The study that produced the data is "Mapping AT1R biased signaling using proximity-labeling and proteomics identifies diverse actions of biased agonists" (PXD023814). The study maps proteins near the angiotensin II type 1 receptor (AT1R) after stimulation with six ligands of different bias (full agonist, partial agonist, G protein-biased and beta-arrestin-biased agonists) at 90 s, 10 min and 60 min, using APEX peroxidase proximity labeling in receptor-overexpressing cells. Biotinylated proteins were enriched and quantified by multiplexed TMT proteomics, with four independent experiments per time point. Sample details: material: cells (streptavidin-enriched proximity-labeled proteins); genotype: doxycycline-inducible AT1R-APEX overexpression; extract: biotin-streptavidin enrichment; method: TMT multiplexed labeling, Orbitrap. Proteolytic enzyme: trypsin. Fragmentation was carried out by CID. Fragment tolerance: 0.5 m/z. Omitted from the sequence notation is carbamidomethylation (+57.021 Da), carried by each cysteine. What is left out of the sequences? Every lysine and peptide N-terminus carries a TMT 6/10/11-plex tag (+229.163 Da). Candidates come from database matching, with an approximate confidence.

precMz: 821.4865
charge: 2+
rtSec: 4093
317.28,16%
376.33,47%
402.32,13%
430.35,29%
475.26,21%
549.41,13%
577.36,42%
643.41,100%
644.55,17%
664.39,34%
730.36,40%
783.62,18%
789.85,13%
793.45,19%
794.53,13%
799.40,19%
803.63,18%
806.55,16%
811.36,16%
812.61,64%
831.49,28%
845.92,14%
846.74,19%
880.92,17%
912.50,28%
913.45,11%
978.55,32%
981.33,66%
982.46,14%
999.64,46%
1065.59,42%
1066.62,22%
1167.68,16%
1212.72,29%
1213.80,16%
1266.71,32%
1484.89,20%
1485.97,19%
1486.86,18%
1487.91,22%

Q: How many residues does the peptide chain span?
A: 11 amino acid residues.

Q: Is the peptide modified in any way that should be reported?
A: No, there is none to report.

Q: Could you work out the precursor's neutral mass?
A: (m/z − 1.00728) × 2 = 1640.958 Da.

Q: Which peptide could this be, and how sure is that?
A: SLFSFTSPAVK
Conf.: very high, 99%

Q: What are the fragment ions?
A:
m/z 376.33: y1 +K
m/z 475.26: y2 +V
m/z 643.41: y4 +PA
m/z 730.36: y5 +S
m/z 831.49: y6 +T
m/z 978.55: y7 +F
m/z 1065.59: y8 +S
m/z 1212.72: y9 +F
m/z 317.28: b1 +S
m/z 430.35: b2 +L
m/z 577.36: b3 +F
m/z 664.39: b4 +S
m/z 811.36: b5 +F
m/z 912.50: b6 +T
m/z 999.64: b7 +S
m/z 1167.68: b9 +PA
m/z 1266.71: b10 +V
m/z 793.45: b5-18
m/z 402.32: a2
m/z 549.41: a3
m/z 812.61: precursor-18^2
m/z 644.55: y4 M+1
m/z 913.45: b6 M+1
m/z 1066.62: y8 M+1
m/z 1213.80: y9 M+1

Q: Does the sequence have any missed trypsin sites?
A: Zero.

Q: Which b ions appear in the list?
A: b1, b2, b3, b4, b5, b6, b7, b9 and b10.

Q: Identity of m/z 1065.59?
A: The ion y8 gives the peak at m/z 1065.59; it corresponds to the last 8 residues (SFTSPAVK), charge 1+.